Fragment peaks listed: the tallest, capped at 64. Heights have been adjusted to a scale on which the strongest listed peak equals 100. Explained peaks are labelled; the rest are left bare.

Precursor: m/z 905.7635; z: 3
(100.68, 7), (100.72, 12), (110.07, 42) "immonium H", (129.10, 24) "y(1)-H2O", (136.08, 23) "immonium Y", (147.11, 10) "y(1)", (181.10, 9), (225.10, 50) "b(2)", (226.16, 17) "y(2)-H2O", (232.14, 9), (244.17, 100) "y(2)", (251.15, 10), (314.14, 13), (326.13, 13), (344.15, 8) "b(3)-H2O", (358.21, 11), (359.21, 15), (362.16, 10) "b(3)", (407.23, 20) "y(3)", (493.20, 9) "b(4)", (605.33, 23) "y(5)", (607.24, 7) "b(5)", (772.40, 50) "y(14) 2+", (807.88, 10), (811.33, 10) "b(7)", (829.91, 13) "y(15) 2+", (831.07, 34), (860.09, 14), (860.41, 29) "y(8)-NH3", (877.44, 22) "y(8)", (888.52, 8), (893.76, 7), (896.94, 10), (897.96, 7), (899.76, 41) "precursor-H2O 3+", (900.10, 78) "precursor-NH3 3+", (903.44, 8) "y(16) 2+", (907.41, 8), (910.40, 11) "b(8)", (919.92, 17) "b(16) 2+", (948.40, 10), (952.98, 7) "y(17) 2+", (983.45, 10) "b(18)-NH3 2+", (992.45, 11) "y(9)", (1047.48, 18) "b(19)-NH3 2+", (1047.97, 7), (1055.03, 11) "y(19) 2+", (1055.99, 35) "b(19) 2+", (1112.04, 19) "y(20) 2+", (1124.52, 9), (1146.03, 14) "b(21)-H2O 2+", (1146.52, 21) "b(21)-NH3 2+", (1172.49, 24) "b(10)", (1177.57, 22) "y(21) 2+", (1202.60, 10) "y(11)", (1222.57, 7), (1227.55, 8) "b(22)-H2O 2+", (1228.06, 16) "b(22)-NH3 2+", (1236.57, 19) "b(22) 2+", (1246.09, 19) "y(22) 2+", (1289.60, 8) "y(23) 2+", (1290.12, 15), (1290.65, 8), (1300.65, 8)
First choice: HSHMNGFVFN(deam)GQRPLDGSQPTYPK (prob. 99%)
Modifications: deamidation on N10
Molecular formula: C120H175N35O36S
Bonds covered: 16 of 23
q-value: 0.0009
Taxon: Akkermansia muciniphila

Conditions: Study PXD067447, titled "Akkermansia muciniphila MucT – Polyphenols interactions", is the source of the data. Species of origin: Akkermansia muciniphila ATCC BAA-835. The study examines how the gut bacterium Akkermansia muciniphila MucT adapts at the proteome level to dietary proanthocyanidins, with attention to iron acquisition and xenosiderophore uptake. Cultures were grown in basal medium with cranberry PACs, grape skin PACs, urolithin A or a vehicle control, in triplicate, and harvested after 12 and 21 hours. The sample: strain: MucT (ATCC BAA-835); material: cells; medium: basal medium; treatment: vehicle control; time: 21 h. Proteolysis was carried out with trypsin. Acquisition: HCD on Orbitrap Exploris 480.